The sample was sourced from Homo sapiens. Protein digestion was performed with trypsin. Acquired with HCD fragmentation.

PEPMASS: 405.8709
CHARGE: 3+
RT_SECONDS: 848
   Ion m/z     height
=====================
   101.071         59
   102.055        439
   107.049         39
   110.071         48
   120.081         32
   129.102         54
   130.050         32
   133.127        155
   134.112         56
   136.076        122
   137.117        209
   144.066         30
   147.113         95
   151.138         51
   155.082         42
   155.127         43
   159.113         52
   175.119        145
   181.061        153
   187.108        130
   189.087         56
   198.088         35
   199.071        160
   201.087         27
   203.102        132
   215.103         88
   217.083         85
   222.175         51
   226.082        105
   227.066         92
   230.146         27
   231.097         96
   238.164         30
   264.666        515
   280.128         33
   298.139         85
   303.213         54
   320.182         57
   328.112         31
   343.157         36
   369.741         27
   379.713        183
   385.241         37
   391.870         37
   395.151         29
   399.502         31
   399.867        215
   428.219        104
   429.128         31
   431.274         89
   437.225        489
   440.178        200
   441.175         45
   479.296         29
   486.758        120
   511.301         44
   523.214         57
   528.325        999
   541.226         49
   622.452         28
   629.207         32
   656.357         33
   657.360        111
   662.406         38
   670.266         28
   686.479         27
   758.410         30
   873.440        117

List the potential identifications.
QDVDTEPQKR (prob. 0.99)

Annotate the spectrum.
528.325 is y4, 264.666 is y4++, 437.225 is y7++, 102.055 is Imm-E, 399.867 is prec-H2O+++, 440.178 is b4-H2O, 379.713 is y6++, 199.071 is int. DT-H2O, 175.119 is y1, 203.102 is int. TE-CO, 187.108 is int. DV-CO, 486.758 is y8++, 873.440 is y7, 657.360 is y5, 226.082 is b2-H2O, 428.219 is y7-H2O++, 231.097 is int. TE, 227.066 is b2-NH3, 431.274 is y3, 215.103 is int. DV, 217.083 is int. DT, 101.071 is a1, 320.182 is y5-H2O++, 189.087 is int. DT-CO, 303.213 is y2, 541.226 is b5-H2O, 511.301 is y4-NH3, 343.157 is b3, 758.410 is y6, 670.266 is b6-H2O

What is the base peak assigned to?
Assignment for m/z 528.325: y4, i.e. the last 4 residues (PQKR), charge 1+.

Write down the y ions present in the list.
y1, y2, y3, y4, y5, y6, y7 and y8.

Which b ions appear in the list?
b3.

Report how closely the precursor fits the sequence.
m/z calculated: 405.8703. Resulting error: +1.4 ppm.